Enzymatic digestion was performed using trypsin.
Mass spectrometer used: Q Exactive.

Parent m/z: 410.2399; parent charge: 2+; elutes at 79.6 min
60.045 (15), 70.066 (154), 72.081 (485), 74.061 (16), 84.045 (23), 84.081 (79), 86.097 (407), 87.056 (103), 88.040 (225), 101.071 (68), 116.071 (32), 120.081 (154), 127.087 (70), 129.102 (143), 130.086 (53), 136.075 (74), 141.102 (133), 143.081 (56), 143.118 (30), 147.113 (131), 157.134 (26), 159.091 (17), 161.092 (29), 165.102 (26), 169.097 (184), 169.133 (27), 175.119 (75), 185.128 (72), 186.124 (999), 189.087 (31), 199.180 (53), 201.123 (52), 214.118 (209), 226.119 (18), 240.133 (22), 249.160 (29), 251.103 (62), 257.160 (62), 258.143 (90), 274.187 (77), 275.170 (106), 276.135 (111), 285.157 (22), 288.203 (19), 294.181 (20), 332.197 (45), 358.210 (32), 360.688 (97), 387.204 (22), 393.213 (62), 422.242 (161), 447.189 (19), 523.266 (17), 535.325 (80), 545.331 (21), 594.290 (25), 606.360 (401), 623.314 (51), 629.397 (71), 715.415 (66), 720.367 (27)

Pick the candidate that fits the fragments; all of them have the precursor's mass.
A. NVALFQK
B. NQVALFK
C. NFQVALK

(A)
Matches among the b and y ions: 7 for A, 2 for B and 1 for C.

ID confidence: confident
Peak assignments:
  147.113 y1+
  275.170 y2+
  422.242 y3+
  535.325 y4+
  606.360 y5+
  214.118 b2+
  285.157 b3+
  129.102 y1-H2O+
  130.086 y1-NH3+
  258.143 y2-NH3+
  87.056 a1+
  186.124 a2+
  257.160 a3+
  157.134 internal AL-CO
  185.128 internal AL
  276.135 internal FQ
  332.197 internal ALF
  72.081 V immonium
  84.045 Q-NH3 immonium
  84.081 K-NH3 immonium
  86.097 L/I immonium
  101.071 Q immonium
  120.081 F immonium